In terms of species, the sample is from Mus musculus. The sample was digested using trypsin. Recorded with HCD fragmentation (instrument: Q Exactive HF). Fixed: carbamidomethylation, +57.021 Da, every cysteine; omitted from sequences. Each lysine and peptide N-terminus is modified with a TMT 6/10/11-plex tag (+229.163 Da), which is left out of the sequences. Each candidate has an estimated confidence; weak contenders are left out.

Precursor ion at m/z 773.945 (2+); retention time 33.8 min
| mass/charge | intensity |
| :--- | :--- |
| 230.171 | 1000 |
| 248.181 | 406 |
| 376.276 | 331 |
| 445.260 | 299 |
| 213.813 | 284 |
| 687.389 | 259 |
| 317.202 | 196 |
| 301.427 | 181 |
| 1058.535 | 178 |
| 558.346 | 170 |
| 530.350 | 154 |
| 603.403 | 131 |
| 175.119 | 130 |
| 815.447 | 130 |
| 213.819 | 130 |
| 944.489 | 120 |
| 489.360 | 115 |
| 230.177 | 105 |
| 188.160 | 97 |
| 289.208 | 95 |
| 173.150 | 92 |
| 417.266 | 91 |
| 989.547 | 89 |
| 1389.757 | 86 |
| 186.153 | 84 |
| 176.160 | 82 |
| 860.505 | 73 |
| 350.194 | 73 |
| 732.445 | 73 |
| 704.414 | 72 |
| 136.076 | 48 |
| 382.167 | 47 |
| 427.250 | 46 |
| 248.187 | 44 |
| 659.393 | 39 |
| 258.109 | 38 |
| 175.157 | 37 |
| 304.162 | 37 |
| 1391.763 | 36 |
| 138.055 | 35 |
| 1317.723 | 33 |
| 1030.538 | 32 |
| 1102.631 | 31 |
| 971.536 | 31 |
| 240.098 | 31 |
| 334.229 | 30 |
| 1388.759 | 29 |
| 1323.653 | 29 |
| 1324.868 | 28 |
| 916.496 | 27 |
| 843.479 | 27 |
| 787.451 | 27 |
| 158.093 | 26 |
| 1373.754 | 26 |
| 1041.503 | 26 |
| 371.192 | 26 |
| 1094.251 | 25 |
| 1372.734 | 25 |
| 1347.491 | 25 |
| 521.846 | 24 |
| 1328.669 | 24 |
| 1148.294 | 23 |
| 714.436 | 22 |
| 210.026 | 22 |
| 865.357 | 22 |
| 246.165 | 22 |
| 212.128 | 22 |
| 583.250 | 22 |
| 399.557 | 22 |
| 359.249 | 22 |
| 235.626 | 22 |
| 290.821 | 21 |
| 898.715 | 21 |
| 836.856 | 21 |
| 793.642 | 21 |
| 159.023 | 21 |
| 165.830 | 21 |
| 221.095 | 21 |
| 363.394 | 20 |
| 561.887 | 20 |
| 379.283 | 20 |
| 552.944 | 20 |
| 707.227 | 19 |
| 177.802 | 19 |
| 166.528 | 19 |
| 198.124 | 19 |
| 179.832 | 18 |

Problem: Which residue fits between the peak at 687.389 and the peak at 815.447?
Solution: A residue mass of 128.059, that of glutamine (Q), matches the observed gap of 128.058.

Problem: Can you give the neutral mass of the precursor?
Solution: By the relation M = (m/z − 1.00728) × 2, M is 1545.875 Da.

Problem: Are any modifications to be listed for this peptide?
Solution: The answer is no.

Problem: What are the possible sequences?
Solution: SQLEQENIK
Chance of being right: 99%

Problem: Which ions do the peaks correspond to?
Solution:
  230.171 whole tag
  376.276 y1
  445.260 b2
  687.389 b4
  317.202 b1
  1058.535 b7
  558.346 b3
  530.350 a3
  603.403 y3
  815.447 b5
  944.489 b6
  489.360 y2
  289.208 a1
  417.266 a2
  989.547 y6
  860.505 y5
  732.445 y4
  427.250 b2-H2O
  659.393 a4
  1030.538 a7
  1102.631 y7
  971.536 y6-H2O
  916.496 a6
  843.479 y5-NH3
  787.451 a5
  1041.503 b7-NH3
  371.192 int. QLE
  714.436 y4-H2O
  359.249 y1-NH3

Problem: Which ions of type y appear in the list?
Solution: y1, y2, y3, y4, y5, y6 and y7.